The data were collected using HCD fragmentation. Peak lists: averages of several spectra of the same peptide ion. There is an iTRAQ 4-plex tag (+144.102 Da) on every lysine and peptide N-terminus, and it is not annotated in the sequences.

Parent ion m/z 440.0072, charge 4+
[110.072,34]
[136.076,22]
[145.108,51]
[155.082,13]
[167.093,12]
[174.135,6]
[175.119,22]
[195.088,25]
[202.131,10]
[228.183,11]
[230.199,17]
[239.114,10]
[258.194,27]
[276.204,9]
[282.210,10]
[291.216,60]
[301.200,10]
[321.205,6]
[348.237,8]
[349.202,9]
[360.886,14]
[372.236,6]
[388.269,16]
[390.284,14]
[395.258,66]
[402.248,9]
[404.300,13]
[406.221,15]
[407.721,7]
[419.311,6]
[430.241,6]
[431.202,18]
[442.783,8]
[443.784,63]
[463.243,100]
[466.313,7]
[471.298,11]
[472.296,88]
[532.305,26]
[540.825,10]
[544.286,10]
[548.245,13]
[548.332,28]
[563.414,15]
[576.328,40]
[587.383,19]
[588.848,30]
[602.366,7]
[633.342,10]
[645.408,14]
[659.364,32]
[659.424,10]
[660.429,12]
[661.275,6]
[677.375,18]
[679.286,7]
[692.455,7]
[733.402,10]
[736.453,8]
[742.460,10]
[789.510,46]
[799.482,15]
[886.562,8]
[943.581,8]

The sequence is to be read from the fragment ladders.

Charge 4+ and m/z 440.0072 put the neutral mass of the precursor at 1756.000 Da.

From the C-terminus, the y series, with water plus one proton (19.018) as its origin:
y1 291.216: +272.198 = K(+144.10)
y2 563.414: +272.198 = K(+144.10)
y3 692.455: +129.041 = E
y4 789.510: +97.055 = P
y5 886.562: +97.052 = P
y6 943.581: +57.019 = G
Spacing between the final y ion and MH+: 813.43 = a gap of unknown composition

b fragments, read from the N-terminus, starting with one proton (1.007):
b1 202.131: +201.124 = G with the terminal +144.10
b2 349.202: +147.071 = F
b3 406.221: +57.019 = G
b4 463.243: +57.022 = G
b5 576.328: +113.085 = L/I
b6 677.375: +101.047 = T

The complement of y 943.581 lies 137.06 from b 677.375: H

Assigned peptide GFGGITHGPPEKK, theoretical mass 1756.000 Da. Telling L from I takes more than these masses.

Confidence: very strong
Marked peaks:
H immonium	110.072
whole tag	145.108
int(GP)	155.082
int(HG-CO)	167.093
a1	174.135
int(HG)	195.088
b1	202.131
int(TH)	239.114
y2²⁺	282.210
y1	291.216
a2	321.205
b2	349.202
y7³⁺	360.886
y4²⁺	395.258
int(EK)	402.248
b3	406.221
b7²⁺	407.721
y5²⁺	443.784
b4	463.243
y6²⁺	472.296
y7²⁺	540.825
a5	548.332
y2	563.414
b5	576.328
b6-H2O	659.364
b6	677.375
y3	692.455
y4	789.510
y5	886.562
y6	943.581